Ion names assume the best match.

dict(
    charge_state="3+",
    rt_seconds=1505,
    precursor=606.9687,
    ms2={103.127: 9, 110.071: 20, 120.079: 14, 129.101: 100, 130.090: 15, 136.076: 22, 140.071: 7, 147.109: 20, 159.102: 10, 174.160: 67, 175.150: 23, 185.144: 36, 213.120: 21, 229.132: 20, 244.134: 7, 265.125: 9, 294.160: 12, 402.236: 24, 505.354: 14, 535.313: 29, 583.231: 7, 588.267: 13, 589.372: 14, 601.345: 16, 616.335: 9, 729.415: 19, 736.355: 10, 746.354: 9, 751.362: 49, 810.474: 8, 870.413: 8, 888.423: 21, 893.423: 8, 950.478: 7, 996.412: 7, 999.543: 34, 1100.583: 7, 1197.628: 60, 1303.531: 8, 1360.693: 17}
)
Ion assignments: 751.362 = y6 | 888.423 = y7 | 1100.583 = y9 | 1197.628 = y10 | 1360.693 = y11 | 129.101 = y1-H2O | 870.413 = y7-H2O | 110.071 = imm(H) | 136.076 = imm(Y)
Proposed sequence: ETVEYPVLHPDQYTK
Probability: 0.90
Mods: none
Formula: C83H123N19O27
Theoretical neutral mass: 1817.8836 Da
Share of listed intensity explained: 38%
Measured neutral mass: 1817.884 Da
Order taken from the database: E1-E4, V7-L8, P10-K15

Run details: Proteolysis: trypsin.